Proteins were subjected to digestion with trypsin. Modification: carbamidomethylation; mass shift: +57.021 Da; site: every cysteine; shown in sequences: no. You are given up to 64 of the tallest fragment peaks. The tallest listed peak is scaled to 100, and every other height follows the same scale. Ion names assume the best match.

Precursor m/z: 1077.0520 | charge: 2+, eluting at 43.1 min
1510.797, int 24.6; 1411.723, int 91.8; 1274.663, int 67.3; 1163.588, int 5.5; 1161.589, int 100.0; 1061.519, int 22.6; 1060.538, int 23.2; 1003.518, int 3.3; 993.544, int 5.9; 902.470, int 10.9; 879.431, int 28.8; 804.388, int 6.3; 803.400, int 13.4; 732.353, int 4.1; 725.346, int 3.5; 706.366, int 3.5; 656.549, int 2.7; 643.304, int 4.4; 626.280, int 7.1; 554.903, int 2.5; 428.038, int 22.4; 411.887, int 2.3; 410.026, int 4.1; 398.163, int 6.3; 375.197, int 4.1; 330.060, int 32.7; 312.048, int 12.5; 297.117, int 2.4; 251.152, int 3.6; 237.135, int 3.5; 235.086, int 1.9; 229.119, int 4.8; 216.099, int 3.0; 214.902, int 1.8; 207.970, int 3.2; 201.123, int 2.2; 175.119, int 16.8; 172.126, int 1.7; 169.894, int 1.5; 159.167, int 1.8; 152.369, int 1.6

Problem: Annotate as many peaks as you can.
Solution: 175.12 (y1) | 375.20 (y3) | 732.35 (y7) | 803.40 (y8) | 902.47 (y9) | 1003.52 (y10) | 1060.54 (y11) | 1161.59 (y12) | 1274.66 (y13) | 1411.72 (y14) | 706.37 (y14++) | 1510.80 (y15) | 229.12 (b2) | 643.30 (b7) | 879.43 (b9) | 626.28 (b7-NH3) | 725.35 (b8-NH3) | 201.12 (a2) | 216.10 (int. TN) | 237.14 (int. VH) | 251.15 (int. HL)

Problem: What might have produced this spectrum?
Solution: VETNAGAVHLTGTVASAAQAER
Confidence in the match: confident, 99%